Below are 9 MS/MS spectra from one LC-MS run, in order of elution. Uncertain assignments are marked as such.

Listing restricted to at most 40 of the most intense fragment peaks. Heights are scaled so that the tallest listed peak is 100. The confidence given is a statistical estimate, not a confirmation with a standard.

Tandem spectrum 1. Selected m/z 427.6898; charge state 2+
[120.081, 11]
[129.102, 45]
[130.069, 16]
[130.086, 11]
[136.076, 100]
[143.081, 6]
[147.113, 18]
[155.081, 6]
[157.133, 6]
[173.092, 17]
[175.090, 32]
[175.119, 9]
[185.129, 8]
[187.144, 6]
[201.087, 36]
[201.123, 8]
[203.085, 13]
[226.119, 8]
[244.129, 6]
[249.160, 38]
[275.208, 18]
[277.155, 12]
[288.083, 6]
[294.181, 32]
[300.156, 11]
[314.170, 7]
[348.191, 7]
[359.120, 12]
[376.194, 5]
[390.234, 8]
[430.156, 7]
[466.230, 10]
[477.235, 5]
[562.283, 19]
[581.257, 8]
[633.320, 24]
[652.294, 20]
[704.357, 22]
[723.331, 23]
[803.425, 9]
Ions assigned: 147.113 is y1 +K, 294.181 is y2 +F, 466.230 is y4 +GD, 581.257 is y5 +D, 652.294 is y6 +A, 723.331 is y7 +A, 203.085 is b2 +MA, 129.102 is y1-H2O, 130.086 is y1-NH3, 277.155 is y2-NH3, 175.090 is a2, 288.083 is int. DGD, 359.120 is int. ADGD, 120.081 is Imm-F
Top hit: MAADGDFK (prob. 0.99)
Explained intensity: 38%
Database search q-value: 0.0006
Species: Homo sapiens
Neutral mass: 853.365 Da

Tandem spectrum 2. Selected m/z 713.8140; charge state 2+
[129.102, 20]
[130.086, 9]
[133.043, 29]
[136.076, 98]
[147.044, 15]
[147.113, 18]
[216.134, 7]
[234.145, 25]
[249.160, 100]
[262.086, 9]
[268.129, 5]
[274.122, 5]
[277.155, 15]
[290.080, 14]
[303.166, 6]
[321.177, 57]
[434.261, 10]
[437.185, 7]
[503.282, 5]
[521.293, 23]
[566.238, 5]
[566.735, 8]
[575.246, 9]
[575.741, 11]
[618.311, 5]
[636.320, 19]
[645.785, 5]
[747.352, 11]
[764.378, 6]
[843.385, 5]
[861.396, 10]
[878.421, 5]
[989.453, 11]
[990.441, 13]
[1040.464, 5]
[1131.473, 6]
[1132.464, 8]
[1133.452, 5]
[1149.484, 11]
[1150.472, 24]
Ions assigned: none
Top hit: no peptide assigned
Neutral mass: 1425.613 Da

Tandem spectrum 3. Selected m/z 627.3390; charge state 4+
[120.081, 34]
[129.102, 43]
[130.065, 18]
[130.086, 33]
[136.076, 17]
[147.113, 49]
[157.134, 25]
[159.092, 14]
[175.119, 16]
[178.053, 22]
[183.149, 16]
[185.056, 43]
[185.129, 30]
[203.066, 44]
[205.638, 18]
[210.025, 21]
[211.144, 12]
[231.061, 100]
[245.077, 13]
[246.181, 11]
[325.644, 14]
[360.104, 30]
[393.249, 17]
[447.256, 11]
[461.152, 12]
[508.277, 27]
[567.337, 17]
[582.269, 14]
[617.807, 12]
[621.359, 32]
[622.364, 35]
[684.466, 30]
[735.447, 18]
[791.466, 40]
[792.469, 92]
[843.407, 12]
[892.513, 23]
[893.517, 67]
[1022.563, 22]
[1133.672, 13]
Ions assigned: 147.113 is y1 +K, 684.466 is y6, 1133.672 is y10, 567.337 is y10^2, 185.129 is b2 +IA, 129.102 is y1-H2O, 130.086 is y1-NH3, 157.134 is a2
Top hit: IAAAGLDVTSPEPLPTNHPLLTLK plus a potassium ion in place of a proton (+37.956 Da), site not determined (prob. 0.40) / other (prob. 0.60)
Neutral mass: 2505.327 Da

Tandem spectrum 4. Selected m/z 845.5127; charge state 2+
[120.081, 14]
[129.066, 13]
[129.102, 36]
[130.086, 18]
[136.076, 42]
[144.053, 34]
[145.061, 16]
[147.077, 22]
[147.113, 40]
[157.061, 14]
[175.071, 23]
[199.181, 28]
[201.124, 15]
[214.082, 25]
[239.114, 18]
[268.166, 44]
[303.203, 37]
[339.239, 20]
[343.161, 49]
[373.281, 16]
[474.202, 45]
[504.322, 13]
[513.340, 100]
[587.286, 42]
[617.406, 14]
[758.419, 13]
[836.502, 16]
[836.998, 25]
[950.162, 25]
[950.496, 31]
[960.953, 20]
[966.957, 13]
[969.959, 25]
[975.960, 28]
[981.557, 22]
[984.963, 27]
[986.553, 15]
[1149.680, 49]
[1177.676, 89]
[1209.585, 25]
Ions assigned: 147.113 is y1 +K, 303.203 is y3 +GV, 513.340 is y5 +PL, 981.557 is b9, 1177.676 is b11 +PV, 129.102 is y1-H2O, 130.086 is y1-NH3, 1149.680 is a11, 836.502 is prec-H2O^2, 836.998 is prec-NH3^2, 268.166 is int. PLG
Top hit: RPLEVLLGCPVPLGVK (prob. 0.55) / other (prob. 0.45)
Neutral mass: 1689.011 Da

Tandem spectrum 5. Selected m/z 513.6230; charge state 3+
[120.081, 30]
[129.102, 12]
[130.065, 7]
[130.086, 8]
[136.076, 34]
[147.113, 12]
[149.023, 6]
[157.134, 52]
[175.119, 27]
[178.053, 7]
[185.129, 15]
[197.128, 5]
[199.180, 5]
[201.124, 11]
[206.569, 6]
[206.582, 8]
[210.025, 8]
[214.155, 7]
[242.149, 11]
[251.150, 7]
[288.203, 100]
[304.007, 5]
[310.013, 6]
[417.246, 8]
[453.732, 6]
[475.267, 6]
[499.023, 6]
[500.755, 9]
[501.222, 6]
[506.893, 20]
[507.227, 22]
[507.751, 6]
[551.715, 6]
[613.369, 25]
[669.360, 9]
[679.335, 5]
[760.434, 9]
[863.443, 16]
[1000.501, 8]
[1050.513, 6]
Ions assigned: 175.119 is y1 +R, 288.203 is y2 +I, 613.369 is y5 +PLD, 760.434 is y6 +F, 863.443 is y7 +C, 1000.501 is y8 +H, 500.755 is y8^2, 185.129 is b2 +AL, 669.360 is y11-NH3^2, 157.134 is a2, 214.155 is int. LQ-CO, 242.149 is int. LQ, 251.150 is int. LH, 120.081 is Imm-F
Top hit: ALQLLHCFPLDIR (prob. 0.99)
Explained intensity: 58%
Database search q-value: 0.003
Species: Homo sapiens
Neutral mass: 1537.847 Da

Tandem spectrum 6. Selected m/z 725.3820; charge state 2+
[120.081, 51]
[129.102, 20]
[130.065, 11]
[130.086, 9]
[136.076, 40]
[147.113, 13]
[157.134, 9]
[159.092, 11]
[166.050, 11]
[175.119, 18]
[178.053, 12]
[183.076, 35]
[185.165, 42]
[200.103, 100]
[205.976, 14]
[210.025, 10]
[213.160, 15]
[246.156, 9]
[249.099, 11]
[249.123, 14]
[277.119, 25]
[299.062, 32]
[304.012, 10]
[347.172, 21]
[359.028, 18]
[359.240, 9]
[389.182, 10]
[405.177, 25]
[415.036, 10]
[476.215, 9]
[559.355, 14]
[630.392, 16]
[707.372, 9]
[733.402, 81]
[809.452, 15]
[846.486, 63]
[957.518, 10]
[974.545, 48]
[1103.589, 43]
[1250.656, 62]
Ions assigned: 175.119 is y1 +R, 246.156 is y2 +A, 359.240 is y3 +L, 559.355 is y5 +SL, 630.392 is y6 +A, 733.402 is y7 +C, 846.486 is y8 +L, 974.545 is y9 +Q, 1103.589 is y10 +E, 1250.656 is y11 +F, 200.103 is b2 +AQ, 347.172 is b3 +F, 476.215 is b4 +E, 957.518 is y9-NH3, 183.076 is b2-NH3, 249.123 is int. FE-CO, 277.119 is int. FE, 405.177 is int. QFE, 120.081 is Imm-F
Top hit: AQFEQLCASLLAR (prob. 0.99)
Explained intensity: 66%
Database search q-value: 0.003
Species: Homo sapiens
Neutral mass: 1448.749 Da

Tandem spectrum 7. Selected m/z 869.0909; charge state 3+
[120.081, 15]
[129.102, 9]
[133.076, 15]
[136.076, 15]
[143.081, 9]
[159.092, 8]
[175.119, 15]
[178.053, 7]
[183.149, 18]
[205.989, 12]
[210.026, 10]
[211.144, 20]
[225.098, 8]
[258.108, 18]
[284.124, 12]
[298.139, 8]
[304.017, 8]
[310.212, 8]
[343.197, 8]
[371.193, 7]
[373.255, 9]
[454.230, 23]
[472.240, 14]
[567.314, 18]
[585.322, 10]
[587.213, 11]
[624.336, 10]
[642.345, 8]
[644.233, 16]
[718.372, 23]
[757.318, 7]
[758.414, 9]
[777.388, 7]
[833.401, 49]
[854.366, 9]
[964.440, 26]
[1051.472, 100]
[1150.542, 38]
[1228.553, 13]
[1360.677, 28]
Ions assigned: 175.119 is y1 +R, 373.255 is y3 +VV, 718.372 is y6 +TED, 833.401 is y7 +D, 964.440 is y8 +M, 1051.472 is y9 +S, 1150.542 is y10 +V, 1360.677 is y12 +PL, 143.081 is b2 +AA, 258.108 is b3 +D, 371.193 is b4 +L, 472.240 is b5 +T, 585.322 is b6 +L, 642.345 is b7 +G, 454.230 is b5-H2O, 567.314 is b6-H2O, 624.336 is b7-H2O, 343.197 is a4, 183.149 is int. PL-CO, 211.144 is int. PL, 310.212 is int. PLV
Top hit: AADLTLGP[+15.9949]EAC[+57.0215]EPLVSMDTEDVVR selected as M+1 (prob. 0.75) / AADLTLGPEAC[+57.0215]EP[+15.9949]LVSMDTEDVVR selected as M+1 (prob. 0.15)
Species: Homo sapiens
Neutral mass: 2604.251 Da (M+1 peak)

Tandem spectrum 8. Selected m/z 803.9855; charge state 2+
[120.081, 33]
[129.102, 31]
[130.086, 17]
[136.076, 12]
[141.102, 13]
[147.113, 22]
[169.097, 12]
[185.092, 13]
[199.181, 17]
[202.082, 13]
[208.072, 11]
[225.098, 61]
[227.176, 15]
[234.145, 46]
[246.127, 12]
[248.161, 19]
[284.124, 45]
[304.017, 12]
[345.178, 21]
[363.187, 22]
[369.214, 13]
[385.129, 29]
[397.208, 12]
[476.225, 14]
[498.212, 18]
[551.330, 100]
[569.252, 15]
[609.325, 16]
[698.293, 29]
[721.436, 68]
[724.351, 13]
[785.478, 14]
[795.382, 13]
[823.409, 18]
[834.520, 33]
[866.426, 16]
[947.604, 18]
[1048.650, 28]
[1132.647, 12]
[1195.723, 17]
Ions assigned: 551.330 is y5, 721.436 is y7 +GI, 834.520 is y8 +I, 947.604 is y9 +L, 1048.650 is y10 +T, 1195.723 is y11 +F, 227.176 is b2 +LL, 199.181 is a2, 120.081 is Imm-F
Top hit: LLGQFTLIGIPPAPR[+14.0157] (prob. 0.85) / other (prob. 0.15)
Explained intensity: 35%
Species: Homo sapiens
Neutral mass: 1605.956 Da

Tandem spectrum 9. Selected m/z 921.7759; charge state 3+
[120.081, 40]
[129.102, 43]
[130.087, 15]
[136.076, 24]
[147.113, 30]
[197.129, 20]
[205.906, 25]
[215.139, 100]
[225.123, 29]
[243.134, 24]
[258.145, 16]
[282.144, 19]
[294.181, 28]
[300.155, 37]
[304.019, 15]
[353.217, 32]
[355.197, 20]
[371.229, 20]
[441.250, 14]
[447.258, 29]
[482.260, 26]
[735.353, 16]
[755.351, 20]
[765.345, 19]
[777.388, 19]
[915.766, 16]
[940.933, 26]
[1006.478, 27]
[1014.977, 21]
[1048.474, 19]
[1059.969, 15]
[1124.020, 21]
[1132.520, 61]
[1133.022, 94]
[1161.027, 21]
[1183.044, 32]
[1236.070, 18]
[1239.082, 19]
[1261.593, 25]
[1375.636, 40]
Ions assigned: 147.113 is y1 +K, 294.181 is y2 +F, 441.250 is y3 +F, 735.353 is y5 +YM, 940.933 is y16^2, 1048.474 is y18^2 +SQ, 1132.520 is y20^2 +PA, 1183.044 is y21^2 +T, 243.134 is b2 +EI, 300.155 is b3 +G, 129.102 is y1-H2O, 130.087 is y1-NH3, 1124.020 is y20-NH3^2, 225.123 is b2-H2O, 282.144 is b3-H2O, 482.260 is b5-H2O, 215.139 is a2, 915.766 is prec-H2O^3, 258.145 is int. GVT, 355.197 is int. GVTP, 371.229 is int. IGVT, 120.081 is Imm-F, 136.076 is Imm-Y, 1133.022 is y20^2 isotope
Top hit: EIGVTPASQPGSIIPNSNLDYMFFK with a potassium ion in place of a proton (+37.956 Da); the site is not settled (prob. 0.40) / other (prob. 0.60)
Neutral mass: 2762.306 Da

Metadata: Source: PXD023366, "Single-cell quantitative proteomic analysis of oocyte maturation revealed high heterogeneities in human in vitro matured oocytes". Source organism: Homo sapiens. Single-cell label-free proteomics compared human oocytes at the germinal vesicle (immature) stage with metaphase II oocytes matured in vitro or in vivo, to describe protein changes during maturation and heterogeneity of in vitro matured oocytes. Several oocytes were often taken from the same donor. Recorded for this sample: material: oocyte (single cell); time: germinal vesicle stage; treatment: none (immature). Peptides were produced with trypsin as the protease. These are HCD spectra acquired on Q Exactive HF.